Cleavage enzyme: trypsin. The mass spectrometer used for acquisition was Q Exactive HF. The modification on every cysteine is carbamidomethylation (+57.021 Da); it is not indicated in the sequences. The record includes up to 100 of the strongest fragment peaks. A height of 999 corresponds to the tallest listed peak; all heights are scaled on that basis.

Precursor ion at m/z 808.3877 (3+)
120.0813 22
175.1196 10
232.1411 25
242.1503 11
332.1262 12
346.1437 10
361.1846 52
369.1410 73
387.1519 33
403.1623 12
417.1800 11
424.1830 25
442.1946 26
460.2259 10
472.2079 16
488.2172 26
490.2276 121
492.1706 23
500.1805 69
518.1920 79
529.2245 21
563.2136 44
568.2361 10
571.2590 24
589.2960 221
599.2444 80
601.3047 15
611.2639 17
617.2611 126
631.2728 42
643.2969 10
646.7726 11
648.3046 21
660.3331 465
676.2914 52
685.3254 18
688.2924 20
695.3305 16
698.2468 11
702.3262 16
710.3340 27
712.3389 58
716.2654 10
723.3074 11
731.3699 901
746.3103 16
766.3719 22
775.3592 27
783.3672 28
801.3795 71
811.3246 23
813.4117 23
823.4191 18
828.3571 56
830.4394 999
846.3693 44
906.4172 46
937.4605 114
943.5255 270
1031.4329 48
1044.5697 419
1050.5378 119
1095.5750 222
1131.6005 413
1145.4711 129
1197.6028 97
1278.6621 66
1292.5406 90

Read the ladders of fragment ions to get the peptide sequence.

A neutral mass of 2422.141 Da follows from the precursor at m/z 808.3877 with charge 3+.

y series, read from the C-terminus, beginning at water plus a proton (19.018):
y1 175.1196: +156.1018 = R
y2 232.1411: +57.0215 = G
y3 361.1846: +129.0435 = E
y4 490.2276: +129.0430 = E
y5 589.2960: +99.0684 = V
y6 660.3331: +71.0371 = A
y7 731.3699: +71.0368 = A
y8 830.4394: +99.0695 = V
y9 943.5255: +113.0861 = L/I
y10 1044.5697: +101.0442 = T
y11 1131.6005: +87.0308 = S
y12 1278.6621: +147.0616 = F
Remaining mass between the last y ion and MH+: 1144.49 = an unresolved gap

From the N-terminus, the b series, with one proton (1.007) as its origin:
b? 387.1519: +386.1446 = an unresolved gap
b? 518.1920: +131.0401 = M
b? 617.2611: +99.0691 = V
b? 801.3795: +184.1184 = a gap consistent with A + L/I
b? 1031.4329: +230.0534 = a mass that would fit D + D
b? 1145.4711: +114.0382 = N
b? 1292.5406: +147.0695 = F

Combined: [gap 386.1446]MV[gap 184.1184][gap 230.0534]NFSTLVAAVEEGR. These steps give only the mass of each gap. L is written for L/I.

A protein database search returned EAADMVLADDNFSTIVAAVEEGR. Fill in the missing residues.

- EAAD: calculated 386.144, observed 386.1446
- LA: calculated 184.121, observed 184.1184
- DD: calculated 230.054, observed 230.0534
Total: 2422.132 Da calculated, 2422.141 Da from the precursor.

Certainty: 99%
Peak assignments: F immonium at 120.0813 | y1 at 175.1196 | y2 at 232.1411 | int. VAA at 242.1503 | int. DMV at 346.1437 | y3 at 361.1846 | b4-H2O at 369.1410 | b4 at 387.1519 | int. ADMV at 417.1800 | y4 at 490.2276 | int. DDNF at 492.1706 | b5-H2O at 500.1805 | b5 at 518.1920 | y5 at 589.2960 | b6-H2O at 599.2444 | b6 at 617.2611 | y6 at 660.3331 | b7-H2O at 712.3389 | y7 at 731.3699 | b8-H2O at 783.3672 | b8 at 801.3795 | y8-NH3 at 813.4117 | y8 at 830.4394 | y9 at 943.5255 | b10 at 1031.4329 | y10 at 1044.5697 | y11 at 1131.6005 | b11 at 1145.4711 | y12 at 1278.6621 | b12 at 1292.5406